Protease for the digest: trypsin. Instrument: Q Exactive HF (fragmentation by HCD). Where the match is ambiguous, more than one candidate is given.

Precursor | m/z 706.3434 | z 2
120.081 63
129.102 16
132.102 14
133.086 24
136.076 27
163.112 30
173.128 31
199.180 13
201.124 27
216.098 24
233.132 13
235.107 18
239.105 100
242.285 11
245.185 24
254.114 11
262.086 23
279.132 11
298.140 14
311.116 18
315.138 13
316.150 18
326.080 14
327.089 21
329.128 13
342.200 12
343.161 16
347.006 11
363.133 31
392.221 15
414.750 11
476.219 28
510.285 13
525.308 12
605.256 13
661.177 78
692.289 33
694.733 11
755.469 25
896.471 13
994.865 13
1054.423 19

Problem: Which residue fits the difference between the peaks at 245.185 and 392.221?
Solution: The step is 147.036; methionine (M) with oxidation has residue mass 147.035 and matches it.

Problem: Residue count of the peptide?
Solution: Residues: 12.

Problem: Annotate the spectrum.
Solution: y1 +L = 132.102, y2 +L = 245.185, y3 +M(ox) = 392.221, b2 +LS = 201.124, b3 +D = 316.150, b6 +FND = 692.289, b3-H2O = 298.140, a2 = 173.128, int NDI = 343.161, int TNM(ox) = 363.133, int ITNM(ox) = 476.219, imm F = 120.081

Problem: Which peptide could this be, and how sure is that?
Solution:
1. LSDFNDITNM(ox)LL	0.99

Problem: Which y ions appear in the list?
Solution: y1, y2 and y3.

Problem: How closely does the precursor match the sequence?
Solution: The error is +1.5 ppm, given a calculated m/z of 706.3423.